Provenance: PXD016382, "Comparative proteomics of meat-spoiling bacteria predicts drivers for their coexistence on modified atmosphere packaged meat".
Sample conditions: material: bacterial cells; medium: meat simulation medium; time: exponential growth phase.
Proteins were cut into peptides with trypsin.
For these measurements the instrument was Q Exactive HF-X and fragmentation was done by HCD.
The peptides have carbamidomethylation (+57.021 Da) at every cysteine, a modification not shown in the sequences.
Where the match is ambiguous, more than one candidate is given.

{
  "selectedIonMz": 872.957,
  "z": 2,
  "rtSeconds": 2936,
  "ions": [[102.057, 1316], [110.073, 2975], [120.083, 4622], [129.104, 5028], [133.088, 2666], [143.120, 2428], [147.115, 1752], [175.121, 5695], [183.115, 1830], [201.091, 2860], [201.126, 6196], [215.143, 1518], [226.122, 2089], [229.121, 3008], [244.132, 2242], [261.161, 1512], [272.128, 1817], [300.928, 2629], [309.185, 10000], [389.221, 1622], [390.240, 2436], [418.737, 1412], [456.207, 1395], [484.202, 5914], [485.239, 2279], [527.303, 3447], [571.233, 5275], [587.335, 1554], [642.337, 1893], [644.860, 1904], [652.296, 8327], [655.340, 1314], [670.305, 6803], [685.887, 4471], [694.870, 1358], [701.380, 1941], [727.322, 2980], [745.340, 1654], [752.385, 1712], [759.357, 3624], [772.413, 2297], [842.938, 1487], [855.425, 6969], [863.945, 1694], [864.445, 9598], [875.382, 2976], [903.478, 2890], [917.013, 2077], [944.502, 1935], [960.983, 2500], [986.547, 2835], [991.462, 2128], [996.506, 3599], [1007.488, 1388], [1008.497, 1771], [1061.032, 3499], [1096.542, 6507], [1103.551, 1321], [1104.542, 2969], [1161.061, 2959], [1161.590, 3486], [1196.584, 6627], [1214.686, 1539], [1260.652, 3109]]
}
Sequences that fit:
* MAGDRLDDAIIHYVR	low, 60%
* another sequence or form	low, 40%
Fragment assignments: immonium H (110.073), y1 (175.121), y11^2 (685.887), b7 (759.357), precursor-H2O^2 (863.945), precursor-NH3^2 (864.445), y8 (986.547)